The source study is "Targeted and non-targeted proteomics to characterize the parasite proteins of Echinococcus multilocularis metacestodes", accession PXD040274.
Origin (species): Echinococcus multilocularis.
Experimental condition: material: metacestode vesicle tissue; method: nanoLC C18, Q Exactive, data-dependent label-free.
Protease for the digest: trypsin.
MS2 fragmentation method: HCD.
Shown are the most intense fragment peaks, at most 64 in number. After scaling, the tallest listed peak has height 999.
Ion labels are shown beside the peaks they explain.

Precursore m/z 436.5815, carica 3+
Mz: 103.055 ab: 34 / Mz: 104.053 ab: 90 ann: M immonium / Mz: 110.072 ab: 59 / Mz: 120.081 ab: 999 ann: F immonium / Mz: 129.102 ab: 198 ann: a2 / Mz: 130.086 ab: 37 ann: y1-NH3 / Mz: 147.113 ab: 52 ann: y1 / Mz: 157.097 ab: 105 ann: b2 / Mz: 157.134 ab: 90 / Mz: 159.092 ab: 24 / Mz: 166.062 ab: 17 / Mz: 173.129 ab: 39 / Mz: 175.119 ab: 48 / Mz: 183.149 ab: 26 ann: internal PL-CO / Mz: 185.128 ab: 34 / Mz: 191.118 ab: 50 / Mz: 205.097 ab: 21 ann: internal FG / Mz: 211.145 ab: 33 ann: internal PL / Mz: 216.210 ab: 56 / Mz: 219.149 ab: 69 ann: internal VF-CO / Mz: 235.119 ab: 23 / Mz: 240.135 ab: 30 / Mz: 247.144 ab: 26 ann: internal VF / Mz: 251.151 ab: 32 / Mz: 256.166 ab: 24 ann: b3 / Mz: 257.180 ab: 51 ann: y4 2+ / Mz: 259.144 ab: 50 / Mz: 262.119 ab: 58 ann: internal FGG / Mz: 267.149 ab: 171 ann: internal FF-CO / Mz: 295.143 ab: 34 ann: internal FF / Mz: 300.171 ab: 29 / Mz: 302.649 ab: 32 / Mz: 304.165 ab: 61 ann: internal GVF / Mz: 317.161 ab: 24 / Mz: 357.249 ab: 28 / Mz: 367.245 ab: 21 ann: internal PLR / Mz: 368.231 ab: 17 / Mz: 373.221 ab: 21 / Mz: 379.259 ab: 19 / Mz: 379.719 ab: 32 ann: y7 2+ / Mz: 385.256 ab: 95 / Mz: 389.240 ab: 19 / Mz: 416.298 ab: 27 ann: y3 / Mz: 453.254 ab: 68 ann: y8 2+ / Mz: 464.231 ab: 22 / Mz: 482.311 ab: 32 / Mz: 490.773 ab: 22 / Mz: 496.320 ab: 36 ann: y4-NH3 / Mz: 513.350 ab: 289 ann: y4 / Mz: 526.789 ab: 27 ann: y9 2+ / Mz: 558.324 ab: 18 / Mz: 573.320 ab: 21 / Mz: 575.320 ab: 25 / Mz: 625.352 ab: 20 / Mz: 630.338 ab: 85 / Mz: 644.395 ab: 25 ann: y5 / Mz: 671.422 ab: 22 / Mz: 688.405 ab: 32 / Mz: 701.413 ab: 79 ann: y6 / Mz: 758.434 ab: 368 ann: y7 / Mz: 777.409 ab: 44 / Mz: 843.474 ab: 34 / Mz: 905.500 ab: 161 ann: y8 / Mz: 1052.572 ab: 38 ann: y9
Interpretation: VGVFFGGMPLRK (high, 99%)
Calculated monoisotopic mass: 1306.7220 Da | Precursor mass error: +0.5 ppm | Backbone bonds with an ion: 9 of 11 | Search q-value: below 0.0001 | Protein's organism: Echinococcus multilocularis